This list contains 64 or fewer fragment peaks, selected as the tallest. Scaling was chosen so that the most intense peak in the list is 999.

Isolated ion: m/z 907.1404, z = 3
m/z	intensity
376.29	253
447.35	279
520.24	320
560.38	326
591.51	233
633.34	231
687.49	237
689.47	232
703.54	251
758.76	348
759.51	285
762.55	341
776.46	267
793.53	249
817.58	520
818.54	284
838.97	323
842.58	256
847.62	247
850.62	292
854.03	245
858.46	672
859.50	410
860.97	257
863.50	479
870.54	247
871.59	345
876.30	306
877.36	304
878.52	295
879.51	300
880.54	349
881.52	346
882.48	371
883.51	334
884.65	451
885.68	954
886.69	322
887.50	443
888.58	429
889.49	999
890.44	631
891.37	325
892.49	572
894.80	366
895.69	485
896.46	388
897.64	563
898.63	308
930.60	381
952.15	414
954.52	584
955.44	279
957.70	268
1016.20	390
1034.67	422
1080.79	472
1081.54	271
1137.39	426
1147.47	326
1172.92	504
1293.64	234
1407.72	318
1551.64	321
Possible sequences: {"[TMT6plex]-NINDTLGHSYGDC[Carbamidomethyl]LLQEIAK[TMT6plex]": "confident"}
Modified residues: a TMT 6/10/11-plex tag on the N-terminus, carbamidomethylation on C13 and a TMT 6/10/11-plex tag on K20 | Share of listed intensity explained: 26% | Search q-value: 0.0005 | Organism: Synechococcus elongatus | Measured neutral mass: 2718.399 Da
Matched peaks: y1 +K[TMT6plex] at 376.29; y2 +A at 447.35; y3 +I at 560.38; y4 +E at 689.47; y5 +Q at 817.58; y6 +L at 930.60; b7 at 957.70; b9++ +HS at 591.51; b12++ +YGD at 758.76; b13++ +C[Carbamidomethyl] at 838.97; b14++ +L at 895.69; b15++ +L at 952.15; b16++ +Q at 1016.20; b17++ +E at 1080.79; b18++ +I at 1137.39; b19++ +A at 1172.92; y5 iso1 at 818.54

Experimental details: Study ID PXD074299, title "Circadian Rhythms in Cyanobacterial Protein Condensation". The sample originates from Synechococcus elongatus PCC 7942 = FACHB-805. Recorded for this sample: strain: PCC 7942; time: dawn; extract: insoluble pellet fraction. Peptides were generated by digestion with trypsin. The spectra come from Orbitrap Fusion Lumos, and fragmentation was by CID. Fragment masses are of low resolution, good to about 0.5 m/z.